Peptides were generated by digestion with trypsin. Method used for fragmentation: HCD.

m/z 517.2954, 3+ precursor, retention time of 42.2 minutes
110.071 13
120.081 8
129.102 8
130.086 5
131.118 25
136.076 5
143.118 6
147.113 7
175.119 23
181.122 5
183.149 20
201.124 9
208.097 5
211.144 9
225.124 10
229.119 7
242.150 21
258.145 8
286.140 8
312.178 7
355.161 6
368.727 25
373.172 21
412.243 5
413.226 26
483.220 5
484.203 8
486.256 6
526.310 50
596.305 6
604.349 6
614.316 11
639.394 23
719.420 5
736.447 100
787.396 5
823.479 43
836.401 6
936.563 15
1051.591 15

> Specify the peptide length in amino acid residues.
Residue count: 14.

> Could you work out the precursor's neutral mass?
1548.864 Da = 3 × (m/z − 1.00728).

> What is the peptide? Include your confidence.
1. IQSGLDLSPIITHR: 99%

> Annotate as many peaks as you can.
  110.071 immonium H
  175.119 y1
  183.149 int PI-28
  201.124 int LS
  211.144 int PI
  225.124 b2-17
  229.119 int LD
  242.150 b2
  258.145 int SGL
  286.140 int GLD
  312.178 y2
  368.727 y6(2+)
  373.172 int SGLD
  412.243 y7(2+)
  413.226 y3
  526.310 y4
  596.305 b6-18
  614.316 b6
  639.394 y5
  719.420 y6-17
  736.447 y6
  823.479 y7
  936.563 y8
  1051.591 y9

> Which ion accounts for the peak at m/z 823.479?
m/z: 823.479 | Ion: y7 | Description: the last 7 residues (SPIITHR), charge 1+

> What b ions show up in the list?
b2 and b6.